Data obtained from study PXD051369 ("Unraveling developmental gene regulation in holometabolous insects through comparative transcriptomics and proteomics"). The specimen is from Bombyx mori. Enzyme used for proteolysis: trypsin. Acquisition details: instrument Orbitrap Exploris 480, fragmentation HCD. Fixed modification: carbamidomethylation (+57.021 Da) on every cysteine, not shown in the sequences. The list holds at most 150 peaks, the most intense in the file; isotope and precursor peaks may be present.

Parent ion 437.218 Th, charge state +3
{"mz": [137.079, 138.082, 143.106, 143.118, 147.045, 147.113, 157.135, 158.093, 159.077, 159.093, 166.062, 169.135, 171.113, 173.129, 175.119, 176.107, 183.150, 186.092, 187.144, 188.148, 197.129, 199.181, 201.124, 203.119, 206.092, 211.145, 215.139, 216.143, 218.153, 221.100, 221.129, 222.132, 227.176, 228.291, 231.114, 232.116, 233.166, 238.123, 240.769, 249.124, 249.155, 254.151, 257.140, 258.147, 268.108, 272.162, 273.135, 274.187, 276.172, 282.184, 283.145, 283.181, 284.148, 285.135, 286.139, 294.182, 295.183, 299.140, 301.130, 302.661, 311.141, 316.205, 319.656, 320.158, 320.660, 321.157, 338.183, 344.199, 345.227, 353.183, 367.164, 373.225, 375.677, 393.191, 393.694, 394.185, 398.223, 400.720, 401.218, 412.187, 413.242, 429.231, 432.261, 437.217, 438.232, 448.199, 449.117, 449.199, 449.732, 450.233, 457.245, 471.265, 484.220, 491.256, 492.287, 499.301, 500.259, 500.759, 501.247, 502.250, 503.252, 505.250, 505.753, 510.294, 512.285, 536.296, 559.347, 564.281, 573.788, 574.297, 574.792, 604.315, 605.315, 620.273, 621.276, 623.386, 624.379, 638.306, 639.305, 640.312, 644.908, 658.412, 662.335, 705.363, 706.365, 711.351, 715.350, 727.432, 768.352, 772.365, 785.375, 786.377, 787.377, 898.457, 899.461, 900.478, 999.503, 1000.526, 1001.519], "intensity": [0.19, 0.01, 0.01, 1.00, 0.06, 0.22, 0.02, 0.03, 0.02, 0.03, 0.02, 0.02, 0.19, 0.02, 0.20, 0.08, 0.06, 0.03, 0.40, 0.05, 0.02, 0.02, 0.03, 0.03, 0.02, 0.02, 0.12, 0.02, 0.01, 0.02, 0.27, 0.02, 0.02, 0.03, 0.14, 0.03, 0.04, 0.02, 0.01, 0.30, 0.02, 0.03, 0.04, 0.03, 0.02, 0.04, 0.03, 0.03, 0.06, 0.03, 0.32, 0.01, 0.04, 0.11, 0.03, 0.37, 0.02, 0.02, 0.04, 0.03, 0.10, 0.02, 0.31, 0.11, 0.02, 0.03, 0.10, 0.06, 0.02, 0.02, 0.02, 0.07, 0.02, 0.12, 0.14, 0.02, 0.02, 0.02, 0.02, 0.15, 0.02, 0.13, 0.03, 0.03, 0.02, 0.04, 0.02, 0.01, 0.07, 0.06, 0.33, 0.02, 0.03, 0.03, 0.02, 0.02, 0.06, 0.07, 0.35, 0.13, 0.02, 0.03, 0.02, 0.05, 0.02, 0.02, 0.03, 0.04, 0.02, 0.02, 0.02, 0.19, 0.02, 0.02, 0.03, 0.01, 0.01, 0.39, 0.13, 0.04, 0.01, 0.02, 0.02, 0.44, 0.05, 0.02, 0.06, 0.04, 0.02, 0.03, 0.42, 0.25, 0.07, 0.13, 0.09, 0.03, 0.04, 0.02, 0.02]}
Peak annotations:
| m/z | ion |
|---|---|
| 175.119 | y1 +R |
| 338.183 | y2 +Y |
| 501.247 | y3 +Y |
| 638.306 | y4 +H |
| 319.656 | y4^2 |
| 785.375 | y5 +F |
| 393.191 | y5^2 |
| 898.457 | y6 +L |
| 449.732 | y6^2 |
| 999.503 | y7 +T |
| 500.259 | y7^2 |
| 573.788 | y8^2 +F |
| 311.141 | b2 +YF |
| 412.187 | b3 +T |
| 158.093 | y1-NH3 |
| 321.157 | y2-NH3 |
| 484.220 | y3-NH3 |
| 621.276 | y4-NH3 |
| 768.352 | y5-NH3 |
| 491.256 | y7-H2O^2 |
| 283.145 | a2 |
| 437.217 | precursor^3 |
| 448.199 | int FHY |
| 284.148 | a2 iso1 |
| 320.158 | y4^2 iso1 |
| 320.660 | y4^2 iso2 |
| 449.199 | int FHY iso1 |
| 450.233 | y6^2 iso1 |
| 500.759 | y7^2 iso1 |
| 502.250 | y3 iso1 |
| 503.252 | y3 iso2 |
| 639.305 | y4 iso1 |
| 640.312 | y4 iso2 |
| 786.377 | y5 iso1 |
| 787.377 | y5 iso2 |
| 899.461 | y6 iso1 |
Suggested sequence: YFTLFHYYR, 0.99
Molecular formula: C67H84N14O14; Explained intensity: 37%; Precursor neutral mass: 1308.632 Da; Stretches of unproven order: none